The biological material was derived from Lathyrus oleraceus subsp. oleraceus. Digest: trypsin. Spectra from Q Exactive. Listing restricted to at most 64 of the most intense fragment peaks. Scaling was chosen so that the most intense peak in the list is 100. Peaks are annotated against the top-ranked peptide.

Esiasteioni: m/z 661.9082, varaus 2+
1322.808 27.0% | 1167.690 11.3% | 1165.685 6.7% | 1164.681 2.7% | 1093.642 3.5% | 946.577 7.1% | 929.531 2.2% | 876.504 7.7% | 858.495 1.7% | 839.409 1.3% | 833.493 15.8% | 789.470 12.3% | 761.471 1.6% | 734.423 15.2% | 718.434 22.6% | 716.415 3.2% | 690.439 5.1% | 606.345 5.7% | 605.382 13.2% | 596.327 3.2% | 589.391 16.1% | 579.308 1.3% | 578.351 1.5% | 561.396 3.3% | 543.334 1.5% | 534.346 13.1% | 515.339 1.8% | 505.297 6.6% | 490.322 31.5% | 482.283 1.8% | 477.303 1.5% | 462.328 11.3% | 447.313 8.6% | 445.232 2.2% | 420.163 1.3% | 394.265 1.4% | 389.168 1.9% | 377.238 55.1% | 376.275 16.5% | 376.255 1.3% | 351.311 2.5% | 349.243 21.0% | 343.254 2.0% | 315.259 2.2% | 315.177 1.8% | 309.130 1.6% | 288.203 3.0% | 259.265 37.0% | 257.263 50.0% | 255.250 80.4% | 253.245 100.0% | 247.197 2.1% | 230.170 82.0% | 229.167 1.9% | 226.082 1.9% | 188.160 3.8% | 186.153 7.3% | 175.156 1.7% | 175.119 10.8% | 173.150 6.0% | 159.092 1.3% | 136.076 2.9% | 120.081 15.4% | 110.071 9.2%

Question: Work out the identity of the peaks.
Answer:
| m/z | ion |
|---|---|
| 376.275 | y(1) +K[+229.1629] |
| 447.313 | y(2) +A |
| 534.346 | y(3) +S |
| 605.382 | y(4) +A |
| 734.423 | y(5) +E |
| 833.493 | y(6) +V |
| 946.577 | y(7) +I |
| 377.238 | b(1) +[+229.1629]-F |
| 490.322 | b(2) +I |
| 589.391 | b(3) +V |
| 718.434 | b(4) +E |
| 789.470 | b(5) +A |
| 876.504 | b(6) +S |
| 716.415 | y(5)-H2O |
| 858.495 | b(6)-H2O |
| 929.531 | b(7)-H2O |
| 349.243 | a(1) |
| 462.328 | a(2) |
| 561.396 | a(3) |
| 690.439 | a(4) |
| 761.471 | a(5) |
| 1322.808 | precursor |
| 120.081 | imm F |
| 230.170 | intact tag |

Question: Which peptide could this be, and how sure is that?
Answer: [+229.1629]-FIVEASAK[+229.1629], probability 0.99

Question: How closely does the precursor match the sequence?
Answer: Theory gives m/z 661.9078; the error is then +0.5 ppm.

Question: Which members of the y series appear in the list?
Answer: y1, y2, y3, y4, y5, y6 and y7.